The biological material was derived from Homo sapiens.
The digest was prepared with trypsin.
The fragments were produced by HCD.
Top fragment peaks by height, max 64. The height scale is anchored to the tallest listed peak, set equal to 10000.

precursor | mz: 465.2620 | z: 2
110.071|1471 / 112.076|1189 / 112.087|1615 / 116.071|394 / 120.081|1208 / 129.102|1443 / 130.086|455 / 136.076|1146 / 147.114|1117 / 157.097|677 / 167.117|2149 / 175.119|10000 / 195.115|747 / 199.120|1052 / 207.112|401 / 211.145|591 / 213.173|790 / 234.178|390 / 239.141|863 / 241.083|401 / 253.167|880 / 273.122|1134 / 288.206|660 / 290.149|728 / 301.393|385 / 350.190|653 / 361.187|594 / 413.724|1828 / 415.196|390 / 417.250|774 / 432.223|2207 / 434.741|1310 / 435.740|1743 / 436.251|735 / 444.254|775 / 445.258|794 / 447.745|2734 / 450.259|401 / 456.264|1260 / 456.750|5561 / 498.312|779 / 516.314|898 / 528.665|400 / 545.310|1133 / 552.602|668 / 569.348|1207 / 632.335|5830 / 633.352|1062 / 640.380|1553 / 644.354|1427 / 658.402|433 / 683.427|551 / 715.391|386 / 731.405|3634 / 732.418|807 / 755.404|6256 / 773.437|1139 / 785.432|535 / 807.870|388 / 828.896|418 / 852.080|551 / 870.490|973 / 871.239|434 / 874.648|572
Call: [Acetyl]-RVSLAADR
Confidence: secure
Mods: acetylation on the N-terminus
Calculated mass: 928.5090 Da
Error: +0.4 ppm
Share of listed intensity explained: 52%
Cleavages seen: 7 of 7
From protein: Thyroglobulin (TG, P01266)
Taxon: Homo sapiens
Peak identities: y1 at 175.119, b7 at 755.404, y6 at 632.335, parent-NH3 2+ at 456.750, y7 at 731.405, y4 at 432.223, imm. R-NH3 at 112.087, b6 at 640.380, parent-H2O 2+ at 456.264, b5 at 569.348, y2-NH3 at 273.122, y5 at 545.310, b1 at 199.120, b4 at 498.312, y2 at 290.149, y3 at 361.187, y4-NH3 at 415.196